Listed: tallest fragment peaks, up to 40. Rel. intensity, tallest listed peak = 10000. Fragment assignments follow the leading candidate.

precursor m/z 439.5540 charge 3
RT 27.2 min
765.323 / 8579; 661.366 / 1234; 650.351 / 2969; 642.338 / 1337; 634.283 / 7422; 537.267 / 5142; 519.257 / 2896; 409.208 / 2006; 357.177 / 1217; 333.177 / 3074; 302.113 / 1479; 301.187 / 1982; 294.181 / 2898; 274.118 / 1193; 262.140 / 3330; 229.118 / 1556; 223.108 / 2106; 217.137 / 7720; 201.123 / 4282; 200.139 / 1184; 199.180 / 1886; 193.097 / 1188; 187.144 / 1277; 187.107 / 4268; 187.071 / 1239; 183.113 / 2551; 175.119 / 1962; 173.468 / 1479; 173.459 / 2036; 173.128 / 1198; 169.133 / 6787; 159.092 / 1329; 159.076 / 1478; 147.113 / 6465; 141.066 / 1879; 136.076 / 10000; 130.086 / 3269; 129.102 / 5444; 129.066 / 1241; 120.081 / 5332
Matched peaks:
mz,ion
147.113,y_1 +K
262.140,y_2 +D
409.208,y_3 +F
187.071,b_2 +AD
129.102,y_1-H2O
130.086,y_1-NH3
519.257,b_10-H2O++
159.076,a_2
120.081,imm(F)
What it could be:
1. ADGEHATLIFDK: 0.90
Formula: C58H89N15O20
Error: -0.5 ppm
Intensity explained: 25%
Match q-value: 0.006
Observed mass: 1315.640 Da
Order not shown by the fragments: A1-D2, G3-I9

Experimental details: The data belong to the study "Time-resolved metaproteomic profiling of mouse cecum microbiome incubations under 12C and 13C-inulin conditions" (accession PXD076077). Enzymatic digestion was performed using trypsin. Mass spectrometer: Orbitrap Fusion. Fragmentation method: HCD.